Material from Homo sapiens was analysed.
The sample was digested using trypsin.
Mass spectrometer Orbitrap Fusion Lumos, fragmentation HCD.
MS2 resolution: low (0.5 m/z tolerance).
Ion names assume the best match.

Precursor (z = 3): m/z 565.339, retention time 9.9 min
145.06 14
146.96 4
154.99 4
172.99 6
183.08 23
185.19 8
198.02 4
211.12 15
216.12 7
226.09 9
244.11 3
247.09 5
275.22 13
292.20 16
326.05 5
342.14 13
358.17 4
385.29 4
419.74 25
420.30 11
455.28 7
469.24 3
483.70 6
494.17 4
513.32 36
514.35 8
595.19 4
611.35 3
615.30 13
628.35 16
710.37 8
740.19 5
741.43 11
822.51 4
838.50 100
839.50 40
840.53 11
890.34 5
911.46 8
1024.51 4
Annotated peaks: 146.96 = y1+ +K, 275.22 = y2+ +K, 615.30 = y5+ +PQD, 911.46 = y8+ +APK, 1024.51 = y9+ +I, 740.19 = y13++, 216.12 = b2+ +SK, 710.37 = b13++, 822.51 = y7-H2O+, 198.02 = b2-H2O+
Shortlist:
1) SKPLMLIAPKPQDKK (99%)
Modifications: none | Calculated monoisotopic mass: 1692.9960 Da | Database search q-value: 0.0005 | Protein match: Activity-dependent neuroprotector homeobox protein (ADNP, Q9H2P0) | Residues: 265-279 | Protein's organism: Homo sapiens | Precursor neutral mass: 1692.995 Da | Residues whose order the peaks leave open: S1-K2, P3-L6, A8-K10, P11-D13